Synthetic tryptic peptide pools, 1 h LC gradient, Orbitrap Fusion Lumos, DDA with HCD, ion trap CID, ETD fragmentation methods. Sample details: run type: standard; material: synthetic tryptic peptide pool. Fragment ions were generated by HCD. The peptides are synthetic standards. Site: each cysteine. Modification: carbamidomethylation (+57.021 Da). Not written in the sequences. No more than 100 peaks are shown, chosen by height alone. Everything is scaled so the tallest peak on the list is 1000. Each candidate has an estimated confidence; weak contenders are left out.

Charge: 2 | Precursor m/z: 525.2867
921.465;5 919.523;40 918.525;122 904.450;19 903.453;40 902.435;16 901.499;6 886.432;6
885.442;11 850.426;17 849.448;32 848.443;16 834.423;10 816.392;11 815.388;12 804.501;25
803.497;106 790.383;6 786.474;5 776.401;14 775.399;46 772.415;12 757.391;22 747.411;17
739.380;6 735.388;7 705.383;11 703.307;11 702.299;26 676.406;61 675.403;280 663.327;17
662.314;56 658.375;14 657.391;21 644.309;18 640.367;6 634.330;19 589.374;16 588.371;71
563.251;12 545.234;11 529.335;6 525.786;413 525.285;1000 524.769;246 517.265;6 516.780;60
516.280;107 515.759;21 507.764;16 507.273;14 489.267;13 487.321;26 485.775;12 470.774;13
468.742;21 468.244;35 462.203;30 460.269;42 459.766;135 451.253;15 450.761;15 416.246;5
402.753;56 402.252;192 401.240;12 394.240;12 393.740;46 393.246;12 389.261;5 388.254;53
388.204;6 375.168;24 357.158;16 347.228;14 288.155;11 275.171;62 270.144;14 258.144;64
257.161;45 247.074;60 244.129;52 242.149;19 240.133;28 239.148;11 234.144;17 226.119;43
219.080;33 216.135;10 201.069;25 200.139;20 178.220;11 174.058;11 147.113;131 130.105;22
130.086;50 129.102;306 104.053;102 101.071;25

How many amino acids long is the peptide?
A total of 9 residues.

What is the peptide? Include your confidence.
{"MDKSTVLQK": "99%"}

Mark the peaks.
y1 at 147.11, y2 at 275.17, y3 at 388.25, y4 at 487.32, y5 at 588.37, y6 at 675.40, y7 at 803.50, y7^2 at 402.25, y8 at 918.53, y8^2 at 459.77, b2 at 247.07, b3 at 375.17, b4 at 462.20, b5 at 563.25, b6 at 662.31, b7 at 775.40, b7^2 at 388.20, b8 at 903.45, y1-18 at 129.10, y1-17 at 130.09, y2-18 at 257.16, y2-17 at 258.14, y6-18 at 657.39, y6-17 at 658.38, y7-17 at 786.47, y7-18^2 at 393.25, y7-17^2 at 393.74, y8-17 at 901.50, y8-18^2 at 450.76, y8-17^2 at 451.25, b3-18 at 357.16, b5-18 at 545.23, b6-18 at 644.31, b7-18 at 757.39, b8-18 at 885.44, b8-17 at 886.43, a2 at 219.08, a6 at 634.33, a7 at 747.41, parent-18^2 at 516.28, parent^2 at 525.29, int(KS) at 216.14, int(LQ) at 242.15, int(DK) at 244.13, int(STV-18) at 270.14, int(STV) at 288.16, int(STVL) at 401.24, int(KSTV) at 416.25, imm Q at 101.07, imm M at 104.05, y1-18 isotope at 130.11, y3 isotope at 389.26, y7-17^2 isotope at 394.24, y7^2 isotope at 402.75, y8^2 isotope at 460.27, parent-18^2 isotope at 516.78, parent^2 isotope at 525.79, y5 isotope at 589.37, b6 isotope at 663.33, y6 isotope at 676.41, b7 isotope at 776.40, y7 isotope at 804.50, b8 isotope at 904.45, y8 isotope at 919.52

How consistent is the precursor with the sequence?
The deviation from the calculated m/z of 525.2866 is +0.2 ppm.